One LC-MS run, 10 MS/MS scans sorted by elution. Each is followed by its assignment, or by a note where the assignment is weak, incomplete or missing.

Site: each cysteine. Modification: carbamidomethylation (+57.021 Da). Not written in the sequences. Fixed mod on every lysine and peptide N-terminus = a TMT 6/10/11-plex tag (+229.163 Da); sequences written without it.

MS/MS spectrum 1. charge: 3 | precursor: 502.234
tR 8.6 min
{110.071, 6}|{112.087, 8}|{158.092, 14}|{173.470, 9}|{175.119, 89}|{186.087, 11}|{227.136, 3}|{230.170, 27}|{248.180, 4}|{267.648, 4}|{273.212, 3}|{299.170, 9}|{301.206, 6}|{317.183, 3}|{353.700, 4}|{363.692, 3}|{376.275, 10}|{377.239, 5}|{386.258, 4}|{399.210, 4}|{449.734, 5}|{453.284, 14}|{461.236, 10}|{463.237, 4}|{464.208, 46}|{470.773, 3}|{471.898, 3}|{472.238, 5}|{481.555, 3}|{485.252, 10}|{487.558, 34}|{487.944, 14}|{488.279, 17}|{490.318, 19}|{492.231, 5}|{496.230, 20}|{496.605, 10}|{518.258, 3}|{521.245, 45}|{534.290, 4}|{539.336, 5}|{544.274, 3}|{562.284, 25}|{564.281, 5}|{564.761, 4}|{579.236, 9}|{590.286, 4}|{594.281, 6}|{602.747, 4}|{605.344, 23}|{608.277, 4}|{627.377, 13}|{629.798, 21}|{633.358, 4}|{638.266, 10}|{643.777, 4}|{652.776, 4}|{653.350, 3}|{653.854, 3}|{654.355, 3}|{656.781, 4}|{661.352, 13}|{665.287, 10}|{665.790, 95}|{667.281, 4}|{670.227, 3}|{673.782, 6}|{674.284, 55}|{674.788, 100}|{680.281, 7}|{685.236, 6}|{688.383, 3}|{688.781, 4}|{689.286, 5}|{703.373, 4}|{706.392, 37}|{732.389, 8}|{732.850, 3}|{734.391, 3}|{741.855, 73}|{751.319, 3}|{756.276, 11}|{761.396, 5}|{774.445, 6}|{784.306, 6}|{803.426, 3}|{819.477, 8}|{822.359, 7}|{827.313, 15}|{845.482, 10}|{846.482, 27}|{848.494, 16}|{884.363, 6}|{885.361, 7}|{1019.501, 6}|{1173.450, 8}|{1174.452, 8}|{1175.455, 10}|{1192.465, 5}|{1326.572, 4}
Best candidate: ACTVAATDSSDR with a sodium ion in place of a proton (+21.982 Da) (unlocalised)
How sure: 90%
Interpreted peaks:
* 175.119 = y1
* 464.208 = y4
* 602.747 = y11(2+)
* 301.206 = b1
* 461.236 = b2
* 562.284 = b3
* 661.352 = b4
* 732.389 = b5
* 803.426 = b6
* 158.092 = y1-NH3
* 685.236 = y6-NH3
* 756.276 = y7-NH3
* 827.313 = y8-NH3
* 544.274 = b3-H2O
* 273.212 = a1
* 534.290 = a3
* 633.358 = a4
* 496.230 = parent-H2O(3+)
* 112.087 = imm(R-NH3)
* 230.170 = whole tag

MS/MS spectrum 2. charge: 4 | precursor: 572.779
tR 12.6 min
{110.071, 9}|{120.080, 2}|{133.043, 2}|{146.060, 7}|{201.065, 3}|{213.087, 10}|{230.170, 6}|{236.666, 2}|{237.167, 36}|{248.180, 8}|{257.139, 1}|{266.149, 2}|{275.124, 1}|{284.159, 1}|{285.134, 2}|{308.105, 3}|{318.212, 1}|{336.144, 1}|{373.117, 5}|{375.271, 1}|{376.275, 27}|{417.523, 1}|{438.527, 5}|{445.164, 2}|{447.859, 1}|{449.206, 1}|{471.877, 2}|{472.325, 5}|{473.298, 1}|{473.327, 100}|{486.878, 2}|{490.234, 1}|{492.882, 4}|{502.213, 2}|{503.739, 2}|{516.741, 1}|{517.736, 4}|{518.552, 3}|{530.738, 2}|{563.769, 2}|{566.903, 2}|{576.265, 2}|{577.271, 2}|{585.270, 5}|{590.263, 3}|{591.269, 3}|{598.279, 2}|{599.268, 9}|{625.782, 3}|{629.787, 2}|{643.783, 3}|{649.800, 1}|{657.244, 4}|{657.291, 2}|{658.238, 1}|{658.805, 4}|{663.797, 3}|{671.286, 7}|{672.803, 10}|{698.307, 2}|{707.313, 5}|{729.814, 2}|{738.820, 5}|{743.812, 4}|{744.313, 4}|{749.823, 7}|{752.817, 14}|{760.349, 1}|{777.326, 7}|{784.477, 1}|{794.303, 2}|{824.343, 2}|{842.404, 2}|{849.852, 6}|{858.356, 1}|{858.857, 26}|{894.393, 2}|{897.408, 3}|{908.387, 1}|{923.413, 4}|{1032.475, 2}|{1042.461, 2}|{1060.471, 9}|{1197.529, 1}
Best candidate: W(+31.99)CSEVHHFCPDVPK
How sure: 85%
Interpreted peaks:
* 376.275 = y1
* 473.327 = y2
* 237.167 = y2(2+)
* 784.477 = y5
* 824.343 = b4
* 923.413 = b5
* 1060.471 = b6
* 530.738 = b6(2+)
* 1197.529 = b7
* 599.268 = b7(2+)
* 672.803 = b8(2+)
* 752.817 = b9(2+)
* 502.213 = b9(3+)
* 858.857 = b11(2+)
* 908.387 = b12(2+)
* 590.263 = b2-H2O
* 1042.461 = b6-H2O
* 663.797 = b8-H2O(2+)
* 743.812 = b9-H2O(2+)
* 849.852 = b11-H2O(2+)
* 1032.475 = a6
* 213.087 = internal-PD
* 257.139 = internal-HF-CO
* 275.124 = internal-HH
* 285.134 = internal-HF
* 308.105 = internal-FC
* 373.117 = internal-CPD
* 445.164 = internal-HFC
* 110.071 = imm(H)
* 120.080 = imm(F)
* 133.043 = imm(C(cam))
* 230.170 = whole tag
* 744.313 = b9-H2O(2+) iso1

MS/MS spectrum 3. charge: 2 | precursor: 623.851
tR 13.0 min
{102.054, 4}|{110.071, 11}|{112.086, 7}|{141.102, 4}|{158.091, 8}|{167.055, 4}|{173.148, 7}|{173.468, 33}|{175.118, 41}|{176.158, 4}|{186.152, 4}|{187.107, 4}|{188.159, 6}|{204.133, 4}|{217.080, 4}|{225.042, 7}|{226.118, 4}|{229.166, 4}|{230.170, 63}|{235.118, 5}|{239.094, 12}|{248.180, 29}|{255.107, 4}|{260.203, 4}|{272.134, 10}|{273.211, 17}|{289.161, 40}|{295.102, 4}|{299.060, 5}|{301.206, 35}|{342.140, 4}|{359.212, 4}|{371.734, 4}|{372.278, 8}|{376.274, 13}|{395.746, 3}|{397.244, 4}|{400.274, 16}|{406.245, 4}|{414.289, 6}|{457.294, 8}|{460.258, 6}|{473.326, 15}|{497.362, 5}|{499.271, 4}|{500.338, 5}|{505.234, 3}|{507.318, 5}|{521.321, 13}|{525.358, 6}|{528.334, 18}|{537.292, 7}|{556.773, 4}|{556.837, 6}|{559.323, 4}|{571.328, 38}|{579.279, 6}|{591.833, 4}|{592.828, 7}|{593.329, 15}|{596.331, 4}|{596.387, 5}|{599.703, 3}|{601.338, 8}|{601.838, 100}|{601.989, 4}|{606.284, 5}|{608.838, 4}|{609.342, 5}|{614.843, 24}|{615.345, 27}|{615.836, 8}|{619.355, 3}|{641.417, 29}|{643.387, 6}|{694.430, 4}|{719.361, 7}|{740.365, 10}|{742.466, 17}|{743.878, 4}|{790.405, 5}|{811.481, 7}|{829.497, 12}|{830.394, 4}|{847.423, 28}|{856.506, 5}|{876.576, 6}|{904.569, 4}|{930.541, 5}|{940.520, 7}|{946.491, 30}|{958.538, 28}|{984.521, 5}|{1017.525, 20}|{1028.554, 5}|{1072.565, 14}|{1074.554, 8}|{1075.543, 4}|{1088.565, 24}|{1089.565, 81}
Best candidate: AVGALTSENR
How sure: 99%
Interpreted peaks:
* 175.118 = y1
* 289.161 = y2
* 505.234 = y4
* 606.284 = y5
* 719.361 = y6
* 790.405 = y7
* 847.423 = y8
* 946.491 = y9
* 301.206 = b1
* 400.274 = b2
* 457.294 = b3
* 528.334 = b4
* 641.417 = b5
* 742.466 = b6
* 829.497 = b7
* 958.538 = b8
* 158.091 = y1-NH3
* 272.134 = y2-NH3
* 830.394 = y8-NH3
* 811.481 = b7-H2O
* 940.520 = b8-H2O
* 273.211 = a1
* 372.278 = a2
* 500.338 = a4
* 930.541 = a8
* 614.843 = parent-H2O(2+)
* 102.054 = imm(E)
* 112.086 = imm(R-NH3)
* 230.170 = whole tag
* 615.345 = parent-H2O(2+) iso1

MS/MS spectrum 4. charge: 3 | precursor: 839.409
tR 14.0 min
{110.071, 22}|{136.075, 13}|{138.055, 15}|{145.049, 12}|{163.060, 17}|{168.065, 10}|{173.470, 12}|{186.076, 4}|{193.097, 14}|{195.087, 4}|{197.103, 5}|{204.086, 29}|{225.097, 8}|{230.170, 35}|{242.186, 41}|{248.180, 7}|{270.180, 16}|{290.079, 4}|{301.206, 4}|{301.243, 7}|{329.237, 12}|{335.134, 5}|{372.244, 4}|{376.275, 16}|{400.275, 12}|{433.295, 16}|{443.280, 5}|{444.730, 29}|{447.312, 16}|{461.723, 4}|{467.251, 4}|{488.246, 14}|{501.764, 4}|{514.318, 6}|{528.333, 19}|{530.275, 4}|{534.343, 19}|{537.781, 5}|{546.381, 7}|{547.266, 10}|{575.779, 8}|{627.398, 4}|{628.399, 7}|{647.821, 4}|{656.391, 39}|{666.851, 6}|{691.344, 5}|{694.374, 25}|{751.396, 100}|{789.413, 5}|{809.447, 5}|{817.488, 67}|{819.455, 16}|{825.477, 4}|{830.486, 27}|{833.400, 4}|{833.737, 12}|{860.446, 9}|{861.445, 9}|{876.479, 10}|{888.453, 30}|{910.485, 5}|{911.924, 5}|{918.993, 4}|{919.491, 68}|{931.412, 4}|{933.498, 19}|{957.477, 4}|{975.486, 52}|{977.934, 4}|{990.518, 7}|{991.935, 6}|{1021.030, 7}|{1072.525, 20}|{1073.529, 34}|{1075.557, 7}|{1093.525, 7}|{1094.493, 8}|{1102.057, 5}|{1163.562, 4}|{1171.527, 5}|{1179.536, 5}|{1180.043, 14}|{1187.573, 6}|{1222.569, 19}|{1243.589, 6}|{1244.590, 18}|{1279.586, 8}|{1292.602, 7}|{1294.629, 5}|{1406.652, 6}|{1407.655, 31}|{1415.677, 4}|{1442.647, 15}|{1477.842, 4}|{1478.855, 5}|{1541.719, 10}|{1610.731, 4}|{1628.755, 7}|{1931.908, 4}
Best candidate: not identified

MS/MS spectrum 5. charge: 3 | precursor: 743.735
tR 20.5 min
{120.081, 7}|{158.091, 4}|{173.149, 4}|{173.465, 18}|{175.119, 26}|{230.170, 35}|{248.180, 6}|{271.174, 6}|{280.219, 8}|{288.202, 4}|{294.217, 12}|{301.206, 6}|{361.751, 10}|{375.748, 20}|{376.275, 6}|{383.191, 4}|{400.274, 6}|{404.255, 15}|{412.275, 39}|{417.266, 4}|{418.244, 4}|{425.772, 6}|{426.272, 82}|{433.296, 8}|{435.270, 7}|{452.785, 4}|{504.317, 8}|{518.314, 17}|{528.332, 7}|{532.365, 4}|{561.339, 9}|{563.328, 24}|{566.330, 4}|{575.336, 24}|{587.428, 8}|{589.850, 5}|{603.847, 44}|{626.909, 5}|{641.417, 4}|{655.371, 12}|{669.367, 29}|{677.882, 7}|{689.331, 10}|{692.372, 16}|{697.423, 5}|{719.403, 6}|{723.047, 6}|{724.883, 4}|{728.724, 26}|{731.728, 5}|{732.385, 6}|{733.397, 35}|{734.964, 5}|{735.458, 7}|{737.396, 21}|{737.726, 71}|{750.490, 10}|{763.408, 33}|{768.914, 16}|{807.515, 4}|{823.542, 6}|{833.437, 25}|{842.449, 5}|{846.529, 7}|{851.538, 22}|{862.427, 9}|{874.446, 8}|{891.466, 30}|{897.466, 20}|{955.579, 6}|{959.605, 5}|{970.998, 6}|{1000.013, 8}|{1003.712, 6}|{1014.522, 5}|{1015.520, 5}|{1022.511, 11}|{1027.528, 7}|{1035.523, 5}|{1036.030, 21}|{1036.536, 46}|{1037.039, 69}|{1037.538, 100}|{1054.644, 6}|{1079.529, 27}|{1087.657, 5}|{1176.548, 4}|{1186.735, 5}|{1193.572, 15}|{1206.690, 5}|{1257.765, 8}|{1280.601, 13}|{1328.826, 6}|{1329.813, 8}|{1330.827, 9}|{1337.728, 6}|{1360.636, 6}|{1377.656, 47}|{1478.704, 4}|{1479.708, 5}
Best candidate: KYTPSNGMQAEQFLR as its M+1 isotope
How sure: 99%
Interpreted peaks:
* 175.119 = y1
* 288.202 = y2
* 435.270 = y3
* 563.328 = y4
* 692.372 = y5
* 763.408 = y6
* 891.466 = y7
* 1022.511 = y8
* 1079.529 = y9
* 1193.572 = y10
* 1280.601 = y11
* 1377.656 = y12
* 689.331 = y12(2+)
* 1478.704 = y13
* 587.428 = b1
* 294.217 = b1(2+)
* 750.490 = b2
* 375.748 = b2(2+)
* 851.538 = b3
* 426.272 = b3(2+)
* 518.314 = b5(2+)
* 575.336 = b6(2+)
* 1206.690 = b7
* 603.847 = b7(2+)
* 1337.728 = b8
* 669.367 = b8(2+)
* 733.397 = b9(2+)
* 768.914 = b10(2+)
* 833.437 = b11(2+)
* 897.466 = b12(2+)
* 970.998 = b13(2+)
* 158.091 = y1-NH3
* 271.174 = y2-NH3
* 418.244 = y3-NH3
* 874.446 = y7-NH3
* 1176.548 = y10-NH3
* 1360.636 = y12-NH3
* 417.266 = b3-H2O(2+)
* 566.330 = b6-H2O(2+)
* 724.883 = b9-NH3(2+)
* 823.542 = a3
* 737.396 = parent-H2O(3+)
* 737.726 = parent-NH3(3+)
* 120.081 = imm(F)
* 230.170 = whole tag
* 1479.708 = y13 iso1

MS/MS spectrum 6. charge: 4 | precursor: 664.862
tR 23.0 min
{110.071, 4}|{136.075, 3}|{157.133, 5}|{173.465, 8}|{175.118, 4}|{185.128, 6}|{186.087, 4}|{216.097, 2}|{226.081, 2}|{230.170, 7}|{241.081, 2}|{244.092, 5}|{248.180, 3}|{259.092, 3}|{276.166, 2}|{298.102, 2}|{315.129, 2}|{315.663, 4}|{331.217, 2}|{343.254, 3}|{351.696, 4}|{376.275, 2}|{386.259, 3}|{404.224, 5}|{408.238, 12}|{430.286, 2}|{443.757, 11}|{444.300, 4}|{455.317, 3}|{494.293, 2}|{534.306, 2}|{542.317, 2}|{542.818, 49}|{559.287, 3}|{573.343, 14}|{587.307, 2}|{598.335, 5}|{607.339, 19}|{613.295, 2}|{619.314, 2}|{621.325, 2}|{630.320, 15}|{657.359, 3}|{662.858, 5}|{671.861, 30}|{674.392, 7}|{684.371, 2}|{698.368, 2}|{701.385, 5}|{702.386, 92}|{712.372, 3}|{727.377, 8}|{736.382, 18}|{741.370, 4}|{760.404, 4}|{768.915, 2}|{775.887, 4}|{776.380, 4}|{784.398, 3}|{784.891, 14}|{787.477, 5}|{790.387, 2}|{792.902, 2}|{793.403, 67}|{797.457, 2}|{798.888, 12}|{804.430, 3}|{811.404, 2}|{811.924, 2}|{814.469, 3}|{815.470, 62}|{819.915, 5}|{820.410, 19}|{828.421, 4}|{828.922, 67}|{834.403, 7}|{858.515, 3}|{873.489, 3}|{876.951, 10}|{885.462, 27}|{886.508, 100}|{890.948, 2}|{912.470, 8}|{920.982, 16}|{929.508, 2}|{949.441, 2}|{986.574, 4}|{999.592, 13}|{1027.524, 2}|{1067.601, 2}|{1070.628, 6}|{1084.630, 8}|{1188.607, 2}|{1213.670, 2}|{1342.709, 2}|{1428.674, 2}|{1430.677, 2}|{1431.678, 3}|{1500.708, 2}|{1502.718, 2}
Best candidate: LTEELALANEEEPKPEQTR as its M+1 isotope
How sure: 99%
Interpreted peaks:
* 175.118 = y1
* 276.166 = y2
* 404.224 = y3
* 630.320 = y5
* 315.663 = y5(2+)
* 494.293 = y6(2+)
* 1084.630 = y7
* 542.818 = y7(2+)
* 1213.670 = y8
* 607.339 = y8(2+)
* 1342.709 = y9
* 671.861 = y9(2+)
* 736.382 = y10(2+)
* 793.403 = y11(2+)
* 828.922 = y12(2+)
* 885.462 = y13(2+)
* 920.982 = y14(2+)
* 343.254 = b1
* 444.300 = b2
* 573.343 = b3
* 702.386 = b4
* 815.470 = b5
* 886.508 = b6
* 999.592 = b7
* 1070.628 = b8
* 613.295 = y5-NH3
* 1067.601 = y7-NH3
* 534.306 = y7-NH3(2+)
* 598.335 = y8-H2O(2+)
* 662.858 = y9-H2O(2+)
* 727.377 = y10-H2O(2+)
* 784.398 = y11-H2O(2+)
* 784.891 = y11-NH3(2+)
* 819.915 = y12-H2O(2+)
* 820.410 = y12-NH3(2+)
* 876.951 = y13-NH3(2+)
* 912.470 = y14-NH3(2+)
* 684.371 = b4-H2O
* 797.457 = b5-H2O
* 674.392 = a4
* 787.477 = a5
* 858.515 = a6
* 157.133 = internal-LA-CO
* 185.128 = internal-LA
* 186.087 = internal-AN
* 216.097 = internal-NE-CO
* 226.081 = internal-NE-H2O
* 241.081 = internal-EE-H2O
* 244.092 = internal-NE
* 259.092 = internal-EE
* 315.129 = internal-ANE
* 455.317 = internal-PK
* 230.170 = whole tag

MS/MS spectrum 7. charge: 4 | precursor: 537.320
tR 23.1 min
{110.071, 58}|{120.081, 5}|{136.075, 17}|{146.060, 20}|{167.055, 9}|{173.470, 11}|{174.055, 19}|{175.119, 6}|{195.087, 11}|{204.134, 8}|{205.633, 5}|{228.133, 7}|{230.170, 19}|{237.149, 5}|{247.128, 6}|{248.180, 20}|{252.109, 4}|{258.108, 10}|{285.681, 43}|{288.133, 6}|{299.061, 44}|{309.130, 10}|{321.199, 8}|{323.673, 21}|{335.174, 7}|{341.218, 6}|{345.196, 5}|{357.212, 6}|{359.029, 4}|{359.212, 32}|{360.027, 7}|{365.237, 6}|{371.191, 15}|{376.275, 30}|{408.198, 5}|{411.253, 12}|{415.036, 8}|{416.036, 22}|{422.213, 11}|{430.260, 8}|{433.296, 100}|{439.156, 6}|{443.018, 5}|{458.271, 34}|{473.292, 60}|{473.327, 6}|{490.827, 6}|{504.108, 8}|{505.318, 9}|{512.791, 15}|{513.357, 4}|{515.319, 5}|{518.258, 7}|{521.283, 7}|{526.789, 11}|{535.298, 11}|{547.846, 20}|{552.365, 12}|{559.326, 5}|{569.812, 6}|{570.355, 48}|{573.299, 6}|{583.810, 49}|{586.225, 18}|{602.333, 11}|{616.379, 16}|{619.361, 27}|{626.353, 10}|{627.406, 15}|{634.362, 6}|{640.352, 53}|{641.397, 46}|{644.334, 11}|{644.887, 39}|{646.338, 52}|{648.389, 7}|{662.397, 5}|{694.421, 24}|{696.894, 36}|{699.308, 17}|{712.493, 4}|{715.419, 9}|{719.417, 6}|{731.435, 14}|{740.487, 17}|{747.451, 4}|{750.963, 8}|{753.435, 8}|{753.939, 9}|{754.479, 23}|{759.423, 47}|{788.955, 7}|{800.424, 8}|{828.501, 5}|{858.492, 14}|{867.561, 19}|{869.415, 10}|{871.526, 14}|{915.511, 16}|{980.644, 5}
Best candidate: EPW(+3.99)IVGHNILIAHGK
How sure: 90%
Interpreted peaks:
* 376.275 = y1
* 433.296 = y2
* 570.355 = y3
* 285.681 = y3(2+)
* 641.397 = y4
* 321.199 = y4(2+)
* 754.479 = y5
* 867.561 = y6
* 980.644 = y7
* 490.827 = y7(2+)
* 547.846 = y8(2+)
* 616.379 = y9(2+)
* 411.253 = y9(3+)
* 644.887 = y10(2+)
* 430.260 = y10(3+)
* 694.421 = y11(2+)
* 750.963 = y12(2+)
* 359.212 = b1
* 646.338 = b3
* 759.423 = b4
* 858.492 = b5
* 915.511 = b6
* 526.789 = b7(2+)
* 583.810 = b8(2+)
* 640.352 = b9(2+)
* 696.894 = b10(2+)
* 753.435 = b11(2+)
* 788.955 = b12(2+)
* 195.087 = internal-GH
* 228.133 = internal-NI
* 252.109 = internal-HN
* 288.133 = internal-PW(+3.99)
* 309.130 = internal-GHN
* 341.218 = internal-NIL
* 408.198 = internal-VGHN
* 422.213 = internal-GHNI
* 110.071 = imm(H)
* 230.170 = whole tag
* 753.939 = b11(2+) iso1

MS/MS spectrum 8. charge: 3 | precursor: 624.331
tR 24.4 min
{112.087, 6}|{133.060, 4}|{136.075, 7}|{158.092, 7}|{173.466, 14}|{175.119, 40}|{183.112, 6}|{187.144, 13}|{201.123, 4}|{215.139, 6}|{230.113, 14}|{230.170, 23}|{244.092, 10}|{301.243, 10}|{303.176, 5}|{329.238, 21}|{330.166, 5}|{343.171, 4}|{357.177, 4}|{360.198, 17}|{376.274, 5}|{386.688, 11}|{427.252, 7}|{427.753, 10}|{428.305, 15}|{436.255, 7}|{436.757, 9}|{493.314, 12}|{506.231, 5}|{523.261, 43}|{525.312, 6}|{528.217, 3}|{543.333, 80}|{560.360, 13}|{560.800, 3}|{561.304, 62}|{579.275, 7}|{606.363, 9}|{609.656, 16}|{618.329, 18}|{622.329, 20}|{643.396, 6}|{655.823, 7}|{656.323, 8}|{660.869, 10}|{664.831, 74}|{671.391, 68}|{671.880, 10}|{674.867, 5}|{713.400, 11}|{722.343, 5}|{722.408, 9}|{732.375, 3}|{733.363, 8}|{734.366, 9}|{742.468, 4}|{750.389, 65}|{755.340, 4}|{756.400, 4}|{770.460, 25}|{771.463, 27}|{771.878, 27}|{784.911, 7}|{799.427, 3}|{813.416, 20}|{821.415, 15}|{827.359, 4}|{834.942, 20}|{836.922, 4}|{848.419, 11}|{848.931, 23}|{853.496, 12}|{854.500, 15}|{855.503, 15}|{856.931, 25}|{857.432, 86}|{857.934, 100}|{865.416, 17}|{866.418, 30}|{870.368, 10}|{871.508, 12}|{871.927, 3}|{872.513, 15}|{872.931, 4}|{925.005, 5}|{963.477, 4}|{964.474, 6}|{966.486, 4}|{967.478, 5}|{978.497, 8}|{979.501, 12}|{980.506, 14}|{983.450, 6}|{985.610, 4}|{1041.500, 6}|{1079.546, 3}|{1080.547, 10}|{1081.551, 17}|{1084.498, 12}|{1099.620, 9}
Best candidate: VVDQVTLDQVYGGAR with a sodium ion in place of a proton (+21.982 Da); the site is not settled
How sure: 90%
Interpreted peaks:
* 175.119 = y1
* 303.176 = y3
* 360.198 = y4
* 523.261 = y5
* 622.329 = y6
* 750.389 = y7
* 664.831 = y12(2+)
* 722.343 = y13(2+)
* 771.878 = y14(2+)
* 329.238 = b1
* 428.305 = b2
* 543.333 = b3
* 671.391 = b4
* 770.460 = b5
* 871.508 = b6
* 158.092 = y1-NH3
* 343.171 = y4-NH3
* 506.231 = y5-NH3
* 733.363 = y7-NH3
* 870.368 = y8-NH3
* 983.450 = y9-NH3
* 1084.498 = y10-NH3
* 655.823 = y12-H2O(2+)
* 656.323 = y12-NH3(2+)
* 853.496 = b6-H2O
* 301.243 = a1
* 643.396 = a4
* 742.468 = a5
* 618.329 = parent-H2O(3+)
* 183.112 = internal-VT-H2O
* 187.144 = internal-TL-CO
* 201.123 = internal-VT
* 215.139 = internal-TL
* 244.092 = internal-DQ
* 112.087 = imm(R-NH3)
* 136.075 = imm(Y)
* 230.170 = whole tag

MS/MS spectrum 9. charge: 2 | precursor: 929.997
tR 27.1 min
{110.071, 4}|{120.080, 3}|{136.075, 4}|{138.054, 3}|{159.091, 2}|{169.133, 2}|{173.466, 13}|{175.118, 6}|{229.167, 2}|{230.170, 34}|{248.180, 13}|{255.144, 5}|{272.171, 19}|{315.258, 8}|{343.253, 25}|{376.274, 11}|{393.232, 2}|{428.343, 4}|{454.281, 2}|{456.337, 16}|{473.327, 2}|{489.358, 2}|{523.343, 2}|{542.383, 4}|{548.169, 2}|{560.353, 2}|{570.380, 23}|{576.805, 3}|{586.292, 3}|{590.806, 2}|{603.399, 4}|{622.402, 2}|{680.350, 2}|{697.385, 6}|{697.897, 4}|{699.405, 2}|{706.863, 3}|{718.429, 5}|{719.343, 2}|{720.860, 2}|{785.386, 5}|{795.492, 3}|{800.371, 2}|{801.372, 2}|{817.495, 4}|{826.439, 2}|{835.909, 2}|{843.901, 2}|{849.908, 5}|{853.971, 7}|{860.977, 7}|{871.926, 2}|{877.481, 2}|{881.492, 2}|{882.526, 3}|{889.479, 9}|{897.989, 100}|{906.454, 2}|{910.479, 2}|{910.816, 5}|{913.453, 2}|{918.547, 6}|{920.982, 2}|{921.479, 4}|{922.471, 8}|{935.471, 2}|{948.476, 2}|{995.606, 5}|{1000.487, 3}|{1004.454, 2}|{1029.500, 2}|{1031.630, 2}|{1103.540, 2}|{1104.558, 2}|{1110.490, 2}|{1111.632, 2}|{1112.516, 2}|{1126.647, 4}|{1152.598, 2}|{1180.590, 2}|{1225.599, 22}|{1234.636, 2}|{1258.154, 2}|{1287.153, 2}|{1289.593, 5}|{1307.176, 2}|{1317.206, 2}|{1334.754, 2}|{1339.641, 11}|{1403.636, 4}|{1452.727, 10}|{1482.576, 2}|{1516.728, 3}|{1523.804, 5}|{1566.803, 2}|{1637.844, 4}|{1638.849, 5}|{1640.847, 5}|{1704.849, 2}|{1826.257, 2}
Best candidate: LINPQSLMM(+15.99)GQEPR
How sure: 85%
Other candidates: LINPQSLM(+15.99)MGQEPR 5%
The fragments leave the site open.
Interpreted peaks under the best match:
* 175.118 = y1
* 272.171 = y2
* 586.292 = y5
* 1289.593 = y11
* 1403.636 = y12
* 1516.728 = y13
* 343.253 = b1
* 456.337 = b2
* 570.380 = b3
* 795.492 = b5
* 882.526 = b6
* 995.606 = b7
* 1126.647 = b8
* 255.144 = y2-NH3
* 800.371 = y7-CH4SO
* 913.453 = y8-CH4SO
* 1000.487 = y9-CH4SO
* 1225.599 = y11-CH4SO
* 1339.641 = y12-CH4SO
* 1452.727 = y13-CH4SO
* 1523.804 = b12-CH4SO
* 315.258 = a1
* 428.343 = a2
* 542.383 = a3
* 897.989 = parent-CH4SO(2+)
* 920.982 = parent-H2O(2+)
* 921.479 = parent-NH3(2+)
* 230.170 = whole tag
* 801.372 = y7-CH4SO iso1

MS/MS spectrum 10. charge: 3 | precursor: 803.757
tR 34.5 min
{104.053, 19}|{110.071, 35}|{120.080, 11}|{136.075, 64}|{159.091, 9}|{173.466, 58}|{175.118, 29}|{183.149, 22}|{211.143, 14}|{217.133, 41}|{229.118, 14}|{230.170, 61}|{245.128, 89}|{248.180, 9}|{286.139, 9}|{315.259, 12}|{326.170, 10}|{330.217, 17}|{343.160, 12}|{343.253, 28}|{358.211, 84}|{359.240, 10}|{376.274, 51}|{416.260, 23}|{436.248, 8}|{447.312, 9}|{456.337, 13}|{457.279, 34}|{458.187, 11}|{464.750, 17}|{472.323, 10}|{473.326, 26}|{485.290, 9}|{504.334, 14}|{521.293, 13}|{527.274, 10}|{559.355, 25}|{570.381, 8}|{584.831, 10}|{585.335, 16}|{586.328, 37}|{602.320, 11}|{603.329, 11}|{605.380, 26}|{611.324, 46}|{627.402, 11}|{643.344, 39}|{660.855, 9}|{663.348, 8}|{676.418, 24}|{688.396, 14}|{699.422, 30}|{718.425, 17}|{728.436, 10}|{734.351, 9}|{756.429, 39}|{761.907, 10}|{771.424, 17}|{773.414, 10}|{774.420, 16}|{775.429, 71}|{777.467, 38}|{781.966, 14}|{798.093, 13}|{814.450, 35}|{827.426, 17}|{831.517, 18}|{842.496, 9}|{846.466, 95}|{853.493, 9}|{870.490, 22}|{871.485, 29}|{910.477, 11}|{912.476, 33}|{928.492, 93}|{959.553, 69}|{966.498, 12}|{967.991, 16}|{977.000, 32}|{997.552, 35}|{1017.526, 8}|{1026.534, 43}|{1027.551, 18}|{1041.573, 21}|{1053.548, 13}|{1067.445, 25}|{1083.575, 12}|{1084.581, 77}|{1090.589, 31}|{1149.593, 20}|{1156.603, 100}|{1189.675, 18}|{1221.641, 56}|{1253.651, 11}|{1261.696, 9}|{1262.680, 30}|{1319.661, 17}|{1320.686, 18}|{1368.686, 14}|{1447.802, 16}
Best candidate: PSATIDGGIDYMLASESIALR
How sure: 99%
Interpreted peaks:
* 175.118 = y1
* 359.240 = y3
* 472.323 = y4
* 559.355 = y5
* 688.396 = y6
* 775.429 = y7
* 846.466 = y8
* 959.553 = y9
* 1090.589 = y10
* 1253.651 = y11
* 1368.686 = y12
* 485.290 = b3
* 699.422 = b5
* 814.450 = b6
* 928.492 = b8
* 1041.573 = b9
* 1156.603 = b10
* 1319.661 = b11
* 910.477 = b8-H2O
* 286.139 = internal-IDG
* 343.160 = internal-IDGG
* 104.053 = imm(M)
* 136.075 = imm(Y)
* 230.170 = whole tag

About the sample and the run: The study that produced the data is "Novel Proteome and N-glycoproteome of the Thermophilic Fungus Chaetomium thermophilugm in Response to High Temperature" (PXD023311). The sample comes from Thermochaetoides thermophila. Sample details: strain: CGMCC 3.17990; material: mycelium; medium: CCM medium; time: 3 days growth; temperature: 30, 50 and 55 °C mixed in one TMT set; fraction: 2. The peptides come from proteins digested with trypsin. Spectra were acquired by HCD fragmentation; the instrument was Q Exactive Plus.